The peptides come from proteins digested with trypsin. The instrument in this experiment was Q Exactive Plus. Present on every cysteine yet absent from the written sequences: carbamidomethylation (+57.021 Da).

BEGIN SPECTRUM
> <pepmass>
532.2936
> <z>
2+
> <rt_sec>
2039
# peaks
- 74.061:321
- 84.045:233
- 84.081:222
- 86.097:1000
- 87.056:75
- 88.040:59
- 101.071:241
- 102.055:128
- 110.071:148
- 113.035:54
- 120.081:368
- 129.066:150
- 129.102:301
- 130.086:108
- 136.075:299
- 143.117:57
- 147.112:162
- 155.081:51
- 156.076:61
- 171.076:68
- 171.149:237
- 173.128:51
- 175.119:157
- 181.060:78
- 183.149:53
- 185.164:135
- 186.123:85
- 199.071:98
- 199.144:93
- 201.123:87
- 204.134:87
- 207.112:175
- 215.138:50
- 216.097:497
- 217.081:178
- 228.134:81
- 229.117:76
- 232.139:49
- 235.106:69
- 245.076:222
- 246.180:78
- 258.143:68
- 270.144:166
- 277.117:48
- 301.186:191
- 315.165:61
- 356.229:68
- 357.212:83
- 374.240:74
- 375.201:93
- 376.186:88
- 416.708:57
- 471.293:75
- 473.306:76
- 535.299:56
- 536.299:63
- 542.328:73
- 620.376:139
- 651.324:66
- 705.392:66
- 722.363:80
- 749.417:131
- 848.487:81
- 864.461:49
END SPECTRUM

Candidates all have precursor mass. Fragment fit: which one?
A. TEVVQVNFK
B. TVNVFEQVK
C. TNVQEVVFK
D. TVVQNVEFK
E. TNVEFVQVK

The answer is E, TNVEFVQVK. A count of matched b and y ions gives 1 for A, 6 for B, 5 for C, 2 for D and 9 for E.

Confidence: 99%
Peak assignments: 216.10 = b(2) | 120.08 = immonium F | 74.06 = a(1) | 129.10 = y(1)-H2O | 101.07 = immonium Q | 84.05 = immonium E-H2O | 84.08 = immonium K-NH3 | 147.11 = y(1) | 620.38 = y(5) | 749.42 = y(6) | 102.06 = immonium E | 130.09 = y(1)-NH3 | 199.07 = b(2)-NH3 | 375.20 = int FVQ | 376.19 = int VEF | 357.21 = y(3)-NH3 | 848.49 = y(7) | 246.18 = y(2) | 473.31 = y(4) | 87.06 = immonium N | 374.24 = y(3) | 356.23 = y(3)-H2O | 315.17 = b(3)